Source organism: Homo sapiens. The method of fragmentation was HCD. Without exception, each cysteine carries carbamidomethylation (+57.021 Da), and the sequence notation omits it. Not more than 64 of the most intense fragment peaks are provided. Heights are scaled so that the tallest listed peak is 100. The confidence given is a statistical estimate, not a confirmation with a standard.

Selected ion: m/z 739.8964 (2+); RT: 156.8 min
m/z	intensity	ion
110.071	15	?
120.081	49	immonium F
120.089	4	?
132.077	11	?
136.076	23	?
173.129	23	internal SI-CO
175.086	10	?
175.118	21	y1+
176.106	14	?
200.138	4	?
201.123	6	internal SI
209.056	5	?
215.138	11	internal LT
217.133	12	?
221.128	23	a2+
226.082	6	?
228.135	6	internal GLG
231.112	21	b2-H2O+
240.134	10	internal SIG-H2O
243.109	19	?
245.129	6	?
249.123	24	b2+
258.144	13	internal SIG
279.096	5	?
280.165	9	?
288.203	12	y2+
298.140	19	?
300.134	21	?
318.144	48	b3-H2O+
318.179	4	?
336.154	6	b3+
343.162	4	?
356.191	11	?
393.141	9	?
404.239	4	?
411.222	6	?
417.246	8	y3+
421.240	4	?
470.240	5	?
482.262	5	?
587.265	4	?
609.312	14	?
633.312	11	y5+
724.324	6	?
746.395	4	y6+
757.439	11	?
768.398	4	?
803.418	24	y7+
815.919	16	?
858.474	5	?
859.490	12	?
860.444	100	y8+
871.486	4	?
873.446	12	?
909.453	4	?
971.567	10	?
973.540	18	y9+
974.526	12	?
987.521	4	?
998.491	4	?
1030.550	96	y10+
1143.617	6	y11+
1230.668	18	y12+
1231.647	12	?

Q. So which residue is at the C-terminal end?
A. Arginine, symbol R.

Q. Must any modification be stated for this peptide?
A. None to report.

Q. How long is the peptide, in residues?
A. The peptide is 14 residues long.

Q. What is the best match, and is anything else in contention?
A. FTSIGLGGLTDELR, probability 99%

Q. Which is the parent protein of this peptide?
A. Pre-mRNA-splicing factor CWC22 homolog (CWC22, Q9HCG8), residues 631 to 644.

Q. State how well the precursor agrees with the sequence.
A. Using the theoretical m/z of 739.8961, one obtains an error of +0.4 ppm.

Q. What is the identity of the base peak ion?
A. That peak, m/z 860.444, is y8+: the last 8 residues (GGLTDELR), charge 1+.

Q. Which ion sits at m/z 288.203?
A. m/z 288.203 represents y2+, namely the last 2 residues (LR), charge 1+.